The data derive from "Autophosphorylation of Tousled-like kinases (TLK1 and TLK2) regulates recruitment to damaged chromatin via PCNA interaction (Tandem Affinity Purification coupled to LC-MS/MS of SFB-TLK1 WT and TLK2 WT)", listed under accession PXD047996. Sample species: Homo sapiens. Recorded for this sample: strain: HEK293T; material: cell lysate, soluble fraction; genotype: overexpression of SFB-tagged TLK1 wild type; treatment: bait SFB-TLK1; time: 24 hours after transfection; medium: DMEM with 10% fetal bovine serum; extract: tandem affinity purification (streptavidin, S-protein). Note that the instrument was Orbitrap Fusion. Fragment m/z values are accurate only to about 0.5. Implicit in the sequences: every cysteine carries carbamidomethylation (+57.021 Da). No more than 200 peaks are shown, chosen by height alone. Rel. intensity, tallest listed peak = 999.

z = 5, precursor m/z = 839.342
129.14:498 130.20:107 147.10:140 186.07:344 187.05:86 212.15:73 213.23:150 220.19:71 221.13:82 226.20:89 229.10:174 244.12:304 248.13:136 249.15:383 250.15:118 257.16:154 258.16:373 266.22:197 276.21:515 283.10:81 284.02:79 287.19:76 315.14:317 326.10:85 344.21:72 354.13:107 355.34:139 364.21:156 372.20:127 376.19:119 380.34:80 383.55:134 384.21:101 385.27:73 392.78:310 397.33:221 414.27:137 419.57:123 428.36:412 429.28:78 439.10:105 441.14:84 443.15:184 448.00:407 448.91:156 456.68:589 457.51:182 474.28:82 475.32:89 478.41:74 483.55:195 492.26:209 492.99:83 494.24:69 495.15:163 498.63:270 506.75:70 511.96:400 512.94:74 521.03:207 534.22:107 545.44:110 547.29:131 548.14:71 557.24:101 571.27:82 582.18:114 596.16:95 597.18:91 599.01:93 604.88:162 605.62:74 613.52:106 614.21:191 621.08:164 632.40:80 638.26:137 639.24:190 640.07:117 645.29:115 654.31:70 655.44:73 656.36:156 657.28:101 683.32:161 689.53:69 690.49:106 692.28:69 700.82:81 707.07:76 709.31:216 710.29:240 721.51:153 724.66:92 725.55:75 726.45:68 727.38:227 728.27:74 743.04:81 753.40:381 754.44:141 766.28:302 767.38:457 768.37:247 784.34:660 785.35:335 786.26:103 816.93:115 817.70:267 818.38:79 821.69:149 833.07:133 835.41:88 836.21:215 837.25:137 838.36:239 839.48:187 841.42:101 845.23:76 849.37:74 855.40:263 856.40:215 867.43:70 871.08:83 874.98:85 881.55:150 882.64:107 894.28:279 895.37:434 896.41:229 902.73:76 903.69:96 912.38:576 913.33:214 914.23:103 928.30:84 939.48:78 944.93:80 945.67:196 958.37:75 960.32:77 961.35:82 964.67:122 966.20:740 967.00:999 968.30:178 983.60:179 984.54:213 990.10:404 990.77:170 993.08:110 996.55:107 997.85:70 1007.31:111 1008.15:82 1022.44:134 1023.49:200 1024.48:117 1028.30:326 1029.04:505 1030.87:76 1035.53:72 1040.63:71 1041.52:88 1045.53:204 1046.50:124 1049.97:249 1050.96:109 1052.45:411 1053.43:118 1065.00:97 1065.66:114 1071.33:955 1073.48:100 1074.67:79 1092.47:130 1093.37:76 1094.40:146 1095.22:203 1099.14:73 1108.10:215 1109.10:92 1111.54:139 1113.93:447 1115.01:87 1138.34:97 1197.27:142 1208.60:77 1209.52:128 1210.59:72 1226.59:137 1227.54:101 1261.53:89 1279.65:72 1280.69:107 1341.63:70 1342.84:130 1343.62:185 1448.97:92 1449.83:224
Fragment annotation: none
Proposed peptide: unidentified
Observed mass: 4191.674 Da